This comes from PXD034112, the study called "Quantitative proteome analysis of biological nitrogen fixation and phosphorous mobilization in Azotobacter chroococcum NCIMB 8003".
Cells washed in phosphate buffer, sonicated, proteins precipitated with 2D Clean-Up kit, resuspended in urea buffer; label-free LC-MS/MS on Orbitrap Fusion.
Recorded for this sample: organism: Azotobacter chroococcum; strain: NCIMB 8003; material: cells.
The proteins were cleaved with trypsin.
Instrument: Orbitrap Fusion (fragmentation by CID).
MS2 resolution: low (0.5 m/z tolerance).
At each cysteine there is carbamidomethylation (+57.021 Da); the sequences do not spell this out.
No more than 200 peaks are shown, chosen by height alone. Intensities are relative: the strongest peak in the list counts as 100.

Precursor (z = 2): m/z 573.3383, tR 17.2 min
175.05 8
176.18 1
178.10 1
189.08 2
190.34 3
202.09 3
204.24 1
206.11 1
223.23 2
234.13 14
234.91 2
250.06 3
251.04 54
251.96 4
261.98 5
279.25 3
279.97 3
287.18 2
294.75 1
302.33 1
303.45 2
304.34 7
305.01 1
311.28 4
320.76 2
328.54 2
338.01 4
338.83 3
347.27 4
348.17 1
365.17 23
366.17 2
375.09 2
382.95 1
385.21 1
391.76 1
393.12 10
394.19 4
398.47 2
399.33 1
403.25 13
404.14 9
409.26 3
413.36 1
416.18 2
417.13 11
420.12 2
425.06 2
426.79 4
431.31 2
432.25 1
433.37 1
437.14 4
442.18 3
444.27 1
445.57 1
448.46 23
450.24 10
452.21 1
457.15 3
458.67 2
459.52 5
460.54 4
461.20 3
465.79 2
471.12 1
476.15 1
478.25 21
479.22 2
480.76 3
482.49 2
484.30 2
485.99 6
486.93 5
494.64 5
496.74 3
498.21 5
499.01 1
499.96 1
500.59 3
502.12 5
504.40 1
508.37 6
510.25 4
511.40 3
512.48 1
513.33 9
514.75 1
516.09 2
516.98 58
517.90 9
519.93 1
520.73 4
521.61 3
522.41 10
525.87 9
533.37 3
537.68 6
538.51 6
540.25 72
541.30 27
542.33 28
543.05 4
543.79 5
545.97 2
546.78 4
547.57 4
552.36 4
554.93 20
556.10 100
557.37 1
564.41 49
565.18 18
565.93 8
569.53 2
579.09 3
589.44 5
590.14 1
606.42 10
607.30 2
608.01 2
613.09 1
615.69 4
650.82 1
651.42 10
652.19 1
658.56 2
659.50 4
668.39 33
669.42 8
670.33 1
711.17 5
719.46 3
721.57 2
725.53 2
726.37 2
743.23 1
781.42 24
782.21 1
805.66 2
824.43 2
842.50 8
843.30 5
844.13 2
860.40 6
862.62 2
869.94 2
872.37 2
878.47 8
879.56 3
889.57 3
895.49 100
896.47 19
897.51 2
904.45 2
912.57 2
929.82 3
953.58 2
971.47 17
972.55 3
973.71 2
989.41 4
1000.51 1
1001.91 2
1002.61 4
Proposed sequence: LHNLKHVER
Confidence in the match: 99%
Elemental formula: C50H84N18O13; Theoretical neutral mass: 1144.6465 Da; Matched intensity: 53%; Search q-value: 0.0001; Residues the ladder does not order: none
Fragment matches: 175.05 [y1] | 234.13 [b2-NH3] | 251.04 [b2] | 365.17 [b3] | 366.17 [b3 isotope] | 403.25 [y3] | 448.46 [y7 2+] | 450.24 [a4] | 461.20 [b4-NH3] | 478.25 [b4] | 479.22 [b4 isotope] | 516.98 [y8 2+] | 540.25 [y4] | 541.30 [y4 isotope] | 564.41 [parent-H2O 2+] | 606.42 [b5] | 607.30 [b5 isotope] | 651.42 [y5-NH3] | 668.39 [y5] | 669.42 [y5 isotope] | 726.37 [b6-NH3] | 781.42 [y6] | 824.43 [b7-H2O] | 842.50 [b7] | 878.47 [y7-NH3] | 879.56 [y7-NH3 isotope] | 895.49 [y7] | 896.47 [y7 isotope] | 971.47 [b8] | 972.55 [b8 isotope]